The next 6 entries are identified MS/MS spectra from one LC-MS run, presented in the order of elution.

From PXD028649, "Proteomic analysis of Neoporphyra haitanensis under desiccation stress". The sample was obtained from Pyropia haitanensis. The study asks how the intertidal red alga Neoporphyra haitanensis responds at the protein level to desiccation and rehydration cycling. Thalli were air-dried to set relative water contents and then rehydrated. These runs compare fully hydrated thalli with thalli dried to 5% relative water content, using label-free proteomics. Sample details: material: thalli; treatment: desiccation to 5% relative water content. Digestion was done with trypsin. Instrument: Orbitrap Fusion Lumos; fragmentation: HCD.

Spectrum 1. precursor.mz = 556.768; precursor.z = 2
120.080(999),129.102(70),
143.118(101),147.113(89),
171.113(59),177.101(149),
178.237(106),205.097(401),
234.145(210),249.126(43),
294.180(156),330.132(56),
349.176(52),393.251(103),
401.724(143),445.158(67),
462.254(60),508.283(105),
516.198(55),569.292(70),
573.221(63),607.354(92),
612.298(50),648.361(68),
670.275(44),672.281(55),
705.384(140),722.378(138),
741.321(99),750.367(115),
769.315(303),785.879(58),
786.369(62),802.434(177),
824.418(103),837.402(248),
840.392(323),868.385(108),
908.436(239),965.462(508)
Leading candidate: FGADDVDVFK
Confidence in the match: 99%
Other possibilities: none found
Labelled peaks: 147.113 is y1 +K, 294.180 is y2 +F, 393.251 is y3 +V, 508.283 is y4 +D, 607.354 is y5 +V, 722.378 is y6 +D, 837.402 is y7 +D, 908.436 is y8 +A, 965.462 is y9 +G, 205.097 is b2 +FG, 129.102 is y1-18, 177.101 is a2, 330.132 is DDV internal, 445.158 is DDVD internal, 120.080 is imm F

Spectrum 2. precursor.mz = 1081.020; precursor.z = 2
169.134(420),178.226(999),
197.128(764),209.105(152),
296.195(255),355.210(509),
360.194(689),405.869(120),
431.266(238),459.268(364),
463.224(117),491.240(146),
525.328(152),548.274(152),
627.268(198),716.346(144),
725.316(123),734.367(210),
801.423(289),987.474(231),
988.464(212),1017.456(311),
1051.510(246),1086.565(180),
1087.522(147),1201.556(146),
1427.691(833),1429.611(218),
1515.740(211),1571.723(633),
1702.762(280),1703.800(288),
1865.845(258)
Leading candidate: VPVYMGSPEDVADFEAVHAK
Confidence in the match: 90%
Other possibilities: none found
Labelled peaks: 355.210 is y3 +HAK, 801.423 is y7, 987.474 is y9 +AD, 1086.565 is y10 +V, 1427.691 is y13 +PED, 1571.723 is y15 +GS, 1702.762 is y16 +M, 1865.845 is y17 +Y, 197.128 is b2 +VP, 296.195 is b3 +V, 459.268 is b4 +Y, 734.367 is b7 +MGS, 716.346 is b7-18, 169.134 is a2, 431.266 is a4, 209.105 is HA internal, 360.194 is PVY internal

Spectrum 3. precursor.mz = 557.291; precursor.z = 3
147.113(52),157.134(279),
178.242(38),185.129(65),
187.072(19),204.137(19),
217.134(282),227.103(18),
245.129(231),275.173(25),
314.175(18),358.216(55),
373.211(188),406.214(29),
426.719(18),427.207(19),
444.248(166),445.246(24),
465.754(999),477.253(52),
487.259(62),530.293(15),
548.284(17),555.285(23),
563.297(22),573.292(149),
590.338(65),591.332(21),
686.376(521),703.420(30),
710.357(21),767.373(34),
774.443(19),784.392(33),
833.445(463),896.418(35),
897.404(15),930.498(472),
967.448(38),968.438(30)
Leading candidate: AHTLSAEGEALIAMAGK
Confidence in the match: 90%
Other possibilities: none found
Labelled peaks: 147.113 is y1 +K, 204.137 is y2 +G, 275.173 is y3 +A, 406.214 is y4 +M, 477.253 is y5 +A, 590.338 is y6 +I, 703.420 is y7 +L, 710.357 is b7, 767.373 is b8 +G, 896.418 is b9 +E, 967.448 is b10 +A, 563.297 is b6-18
Probable second peptide in the scan: AIPFLEAPEK, charge 2, m/z 557.81; its peaks: 185.129 is b2, 373.211 is y3, 444.248 is y4, 573.292 is y5, 686.376 is y6, 833.445 is y7, 930.498 is y8

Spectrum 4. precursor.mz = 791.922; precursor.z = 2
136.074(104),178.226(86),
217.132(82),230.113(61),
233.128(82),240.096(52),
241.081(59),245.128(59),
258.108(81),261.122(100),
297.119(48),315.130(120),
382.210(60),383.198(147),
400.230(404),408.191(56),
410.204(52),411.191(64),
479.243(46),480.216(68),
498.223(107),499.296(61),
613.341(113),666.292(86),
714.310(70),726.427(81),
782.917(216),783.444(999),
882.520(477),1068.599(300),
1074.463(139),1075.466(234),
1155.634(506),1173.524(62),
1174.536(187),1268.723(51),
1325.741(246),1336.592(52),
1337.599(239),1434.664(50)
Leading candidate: QEGLSWVGLNVPAGR
Confidence in the match: 99%
Other possibilities: none found
Labelled peaks: 400.230 is y4, 499.296 is y5 +V, 613.341 is y6 +N, 726.427 is y7 +L, 783.444 is y8 +G, 882.520 is y9 +V, 1068.599 is y10 +W, 1155.634 is y11 +S, 1268.723 is y12 +L, 1325.741 is y13 +G, 258.108 is b2 +QE, 315.130 is b3 +G, 383.198 is y4-17, 240.096 is b2-18, 241.081 is b2-17, 297.119 is b3-18, 410.204 is b4-18, 411.191 is b4-17, 498.223 is b5-17, 230.113 is a2, 782.917 is parent-18^2, 382.210 is NVPA internal

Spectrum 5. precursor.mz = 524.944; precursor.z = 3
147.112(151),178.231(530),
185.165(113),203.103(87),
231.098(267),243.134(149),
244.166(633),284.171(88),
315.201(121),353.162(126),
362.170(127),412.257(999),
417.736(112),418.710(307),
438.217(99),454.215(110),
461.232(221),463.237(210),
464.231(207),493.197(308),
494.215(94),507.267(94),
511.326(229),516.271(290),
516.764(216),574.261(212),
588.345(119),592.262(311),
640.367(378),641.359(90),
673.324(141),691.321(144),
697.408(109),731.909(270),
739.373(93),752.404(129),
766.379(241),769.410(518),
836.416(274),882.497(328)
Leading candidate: TEFDVVLEEVPAPK
Confidence in the match: 99%
Other possibilities: none found
Labelled peaks: 147.112 is y1 +K, 244.166 is y2 +P, 315.201 is y3 +A, 412.257 is y4 +P, 511.326 is y5 +V, 640.367 is y6 +E, 769.410 is y7 +E, 882.497 is y8 +L, 231.098 is b2 +TE, 493.197 is b4 +FD, 592.262 is b5 +V, 691.321 is b6 +V, 574.261 is b5-18, 673.324 is b6-18, 203.103 is a2, 243.134 is LE internal, 362.170 is FDV internal

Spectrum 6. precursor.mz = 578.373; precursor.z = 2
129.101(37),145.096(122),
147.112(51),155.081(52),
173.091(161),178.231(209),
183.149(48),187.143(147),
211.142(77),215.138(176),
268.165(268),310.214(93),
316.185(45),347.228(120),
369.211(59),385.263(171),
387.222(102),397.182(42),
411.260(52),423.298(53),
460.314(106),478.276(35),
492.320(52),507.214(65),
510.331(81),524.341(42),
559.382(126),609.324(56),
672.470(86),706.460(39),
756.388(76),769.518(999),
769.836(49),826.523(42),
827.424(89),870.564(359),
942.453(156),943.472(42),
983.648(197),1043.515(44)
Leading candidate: ATLTPLVLSLK
Confidence in the match: 99%
Other possibilities: none found
Labelled peaks: 147.112 is y1 +K, 347.228 is y3 +SL, 460.314 is y4 +L, 559.382 is y5 +V, 672.470 is y6 +L, 769.518 is y7 +P, 385.263 is y7^2, 870.564 is y8 +T, 983.648 is y9 +L, 492.320 is y9^2, 173.091 is b2 +AT, 387.222 is b4 +LT, 129.101 is y1-18, 155.081 is b2-18, 268.165 is b3-18, 369.211 is b4-18, 145.096 is a2, 183.149 is PL-28 internal, 187.143 is TL-28 internal, 211.142 is PL internal, 215.138 is TL internal, 310.214 is PLV internal, 316.185 is TLT internal, 411.260 is TPLV internal, 423.298 is PLVL internal, 510.331 is PLVLS internal